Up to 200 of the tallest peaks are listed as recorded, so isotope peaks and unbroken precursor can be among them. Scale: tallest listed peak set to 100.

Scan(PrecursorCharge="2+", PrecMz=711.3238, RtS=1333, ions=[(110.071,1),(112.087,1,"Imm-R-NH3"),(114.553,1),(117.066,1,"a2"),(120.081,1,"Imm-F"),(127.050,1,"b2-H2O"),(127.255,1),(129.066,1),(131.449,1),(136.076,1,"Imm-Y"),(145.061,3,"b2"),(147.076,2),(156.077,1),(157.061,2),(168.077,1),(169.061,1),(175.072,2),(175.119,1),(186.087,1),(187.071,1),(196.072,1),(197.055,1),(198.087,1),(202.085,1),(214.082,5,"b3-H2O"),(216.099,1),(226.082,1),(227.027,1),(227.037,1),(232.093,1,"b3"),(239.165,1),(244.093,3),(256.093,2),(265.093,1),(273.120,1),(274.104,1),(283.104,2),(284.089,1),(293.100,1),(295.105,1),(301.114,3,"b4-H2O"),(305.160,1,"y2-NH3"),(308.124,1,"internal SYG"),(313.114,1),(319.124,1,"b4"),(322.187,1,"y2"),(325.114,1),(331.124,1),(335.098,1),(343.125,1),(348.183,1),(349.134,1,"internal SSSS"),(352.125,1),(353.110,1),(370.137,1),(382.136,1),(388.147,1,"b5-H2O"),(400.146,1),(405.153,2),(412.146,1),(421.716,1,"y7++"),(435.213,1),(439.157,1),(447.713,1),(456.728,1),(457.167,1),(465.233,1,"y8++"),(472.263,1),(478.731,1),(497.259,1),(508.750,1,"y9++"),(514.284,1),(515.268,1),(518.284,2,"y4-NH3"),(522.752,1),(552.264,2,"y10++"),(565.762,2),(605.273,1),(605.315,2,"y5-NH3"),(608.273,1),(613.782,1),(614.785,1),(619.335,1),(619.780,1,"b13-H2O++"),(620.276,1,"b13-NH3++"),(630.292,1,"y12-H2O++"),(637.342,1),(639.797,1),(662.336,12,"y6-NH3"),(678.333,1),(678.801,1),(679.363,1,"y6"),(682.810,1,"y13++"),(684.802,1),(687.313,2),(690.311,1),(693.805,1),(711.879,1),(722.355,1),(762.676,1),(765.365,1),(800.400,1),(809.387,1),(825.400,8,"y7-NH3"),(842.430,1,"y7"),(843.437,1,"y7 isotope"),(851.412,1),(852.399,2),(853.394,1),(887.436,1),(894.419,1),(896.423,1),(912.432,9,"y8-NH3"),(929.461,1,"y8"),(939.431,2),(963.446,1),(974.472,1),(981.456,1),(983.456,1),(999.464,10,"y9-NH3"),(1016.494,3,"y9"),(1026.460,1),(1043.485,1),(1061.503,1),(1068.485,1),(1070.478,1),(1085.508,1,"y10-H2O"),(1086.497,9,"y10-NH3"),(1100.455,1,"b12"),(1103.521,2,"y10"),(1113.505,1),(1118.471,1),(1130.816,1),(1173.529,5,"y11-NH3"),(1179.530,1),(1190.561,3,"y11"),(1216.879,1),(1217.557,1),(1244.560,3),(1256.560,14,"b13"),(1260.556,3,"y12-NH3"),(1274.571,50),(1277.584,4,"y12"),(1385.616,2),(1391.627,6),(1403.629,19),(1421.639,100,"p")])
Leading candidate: GSSSSSSYGSGRRF
Reliability: 99%
Chemical formula: C57H88N20O23 | Mass error: -0.1 ppm | Matched intensity: 57% | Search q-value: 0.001 | Measured neutral mass: 1420.633 Da

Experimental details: Taxon: Homo sapiens. Proteogenomic study of the MHC class I immunopeptidome of primary non-small cell lung cancer tumors, using sample-specific RNA-seq databases to identify MHC I-associated peptides and classify them as mutated or unmutated tumor antigens. All runs are tumor samples from individual patients, some injected twice, with no treatment or control groups. The sample: material: lung tumor tissue; clinical group: non-small cell lung carcinoma; extract: MHC class I immunoprecipitation (W6/32), eluted peptides. The analysis was done without digesting the sample with a protease. The data come from orbitrap.